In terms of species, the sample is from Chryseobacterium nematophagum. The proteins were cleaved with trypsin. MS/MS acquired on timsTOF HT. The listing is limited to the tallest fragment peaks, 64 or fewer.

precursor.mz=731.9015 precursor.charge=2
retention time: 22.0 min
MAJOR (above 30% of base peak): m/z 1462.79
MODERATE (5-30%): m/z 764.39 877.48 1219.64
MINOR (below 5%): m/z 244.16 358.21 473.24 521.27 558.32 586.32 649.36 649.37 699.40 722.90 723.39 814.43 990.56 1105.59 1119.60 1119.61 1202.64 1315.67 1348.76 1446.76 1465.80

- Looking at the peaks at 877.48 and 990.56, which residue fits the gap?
  The separation is 113.08, consistent with leucine or isoleucine (L/I) at residue mass 113.08.

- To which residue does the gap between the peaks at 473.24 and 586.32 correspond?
  A residue mass of 113.08, that of leucine or isoleucine (L/I), matches the observed gap of 113.08.

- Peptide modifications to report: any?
  No reportable modification.

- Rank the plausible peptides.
  GGKTEIIDKYNPK
Confidence: confident, 99%

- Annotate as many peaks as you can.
  y2 at 244.16, y3 at 358.21, y4 at 521.27, y5 at 649.37, y6 at 764.39, y7 at 877.48, y8 at 990.56, y9 at 1119.60, y11 at 1348.76, b5 at 473.24, b6 at 586.32, b7 at 699.40, b8 at 814.43, b10 at 1105.59, b11 at 1219.64, y10-H2O at 1202.64, a6 at 558.32, prec-H2O 2+ at 722.90, prec-NH3 2+ at 723.39, prec at 1462.79

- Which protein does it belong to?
  RHS repeat-associated core domain-containing protein (D1632_15395, A0A3M7L9P9), residues 1038 to 1050.

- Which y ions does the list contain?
  y2, y3, y4, y5, y6, y7, y8, y9 and y11.

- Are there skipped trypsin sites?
  n = 2; after K3 and K9.